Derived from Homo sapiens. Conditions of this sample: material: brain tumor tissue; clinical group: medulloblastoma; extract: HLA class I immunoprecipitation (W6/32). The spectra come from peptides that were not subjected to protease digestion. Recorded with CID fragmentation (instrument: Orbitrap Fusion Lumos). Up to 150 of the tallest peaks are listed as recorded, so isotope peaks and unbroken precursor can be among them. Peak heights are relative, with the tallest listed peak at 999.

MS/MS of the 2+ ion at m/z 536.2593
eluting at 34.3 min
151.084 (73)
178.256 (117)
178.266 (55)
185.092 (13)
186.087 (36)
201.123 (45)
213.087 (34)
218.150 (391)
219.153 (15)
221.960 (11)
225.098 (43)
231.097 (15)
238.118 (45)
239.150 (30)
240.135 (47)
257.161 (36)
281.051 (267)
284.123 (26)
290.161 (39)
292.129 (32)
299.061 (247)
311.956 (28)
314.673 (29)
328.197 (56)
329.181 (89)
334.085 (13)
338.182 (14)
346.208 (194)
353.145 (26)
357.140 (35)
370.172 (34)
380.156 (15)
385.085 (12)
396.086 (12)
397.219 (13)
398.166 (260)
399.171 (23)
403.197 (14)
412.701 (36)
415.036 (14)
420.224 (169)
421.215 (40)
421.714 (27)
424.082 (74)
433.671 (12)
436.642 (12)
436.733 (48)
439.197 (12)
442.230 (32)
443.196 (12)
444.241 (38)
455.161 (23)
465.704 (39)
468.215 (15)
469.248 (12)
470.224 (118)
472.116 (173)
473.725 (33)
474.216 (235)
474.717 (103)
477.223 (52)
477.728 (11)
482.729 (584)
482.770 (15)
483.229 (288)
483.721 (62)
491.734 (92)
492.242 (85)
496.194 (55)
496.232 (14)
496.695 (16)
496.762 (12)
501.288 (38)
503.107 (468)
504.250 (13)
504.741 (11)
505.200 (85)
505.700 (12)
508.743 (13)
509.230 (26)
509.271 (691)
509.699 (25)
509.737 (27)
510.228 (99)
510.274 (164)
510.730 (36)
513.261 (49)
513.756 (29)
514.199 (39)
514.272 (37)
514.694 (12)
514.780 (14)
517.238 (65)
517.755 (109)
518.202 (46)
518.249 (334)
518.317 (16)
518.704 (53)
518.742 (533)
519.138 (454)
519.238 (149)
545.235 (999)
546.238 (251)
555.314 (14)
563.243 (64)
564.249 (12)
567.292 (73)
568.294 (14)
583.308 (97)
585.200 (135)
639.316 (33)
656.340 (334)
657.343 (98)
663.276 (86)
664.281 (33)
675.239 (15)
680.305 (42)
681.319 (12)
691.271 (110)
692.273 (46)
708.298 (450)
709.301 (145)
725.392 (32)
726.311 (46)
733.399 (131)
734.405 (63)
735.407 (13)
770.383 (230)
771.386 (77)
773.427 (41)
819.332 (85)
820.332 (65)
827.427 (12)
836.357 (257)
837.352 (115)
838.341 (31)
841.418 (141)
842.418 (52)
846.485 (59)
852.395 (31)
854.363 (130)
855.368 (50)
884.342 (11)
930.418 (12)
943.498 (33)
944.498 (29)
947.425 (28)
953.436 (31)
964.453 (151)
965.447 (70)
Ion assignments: 218.150: y2, 346.208: y3, 509.271: y4, 656.340: y5, 770.383: y6, 841.418: y7, 421.215: y7^2, 231.097: b2, 563.243: b5, 726.311: b6, 854.363: b7, 491.734: b8^2, 201.123: y2-NH3, 328.197: y3-H2O, 329.181: y3-NH3, 492.242: y4-NH3, 639.316: y5-NH3, 412.701: y7-NH3^2, 213.087: b2-H2O, 284.123: b3-H2O, 398.166: b4-H2O, 545.235: b5-H2O, 708.298: b6-H2O, 836.357: b7-H2O, 964.453: b8-H2O, 482.729: b8-H2O^2, 186.087: internal AN, 257.161: internal QK, 292.129: internal YQ, 420.224: internal YQK, 439.197: internal FYQ, 567.292: internal FYQK, 219.153: y2+i, 399.171: b4-H2O+i, 421.714: y7^2+i, 483.229: b8-H2O^2+i, 546.238: b5-H2O+i, 564.249: b5+i, 568.294: internal FYQK+i, 657.343: y5+i, 709.301: b6-H2O+i, 771.386: y6+i, 842.418: y7+i, 855.368: b7+i
Candidate peptides:
- ETANFYQKA, probability 99%
Theoretical neutral mass: 1070.5033 Da
Precursor error: +0.7 ppm
Intensity explained: 50%
Neutral mass: 1070.504 Da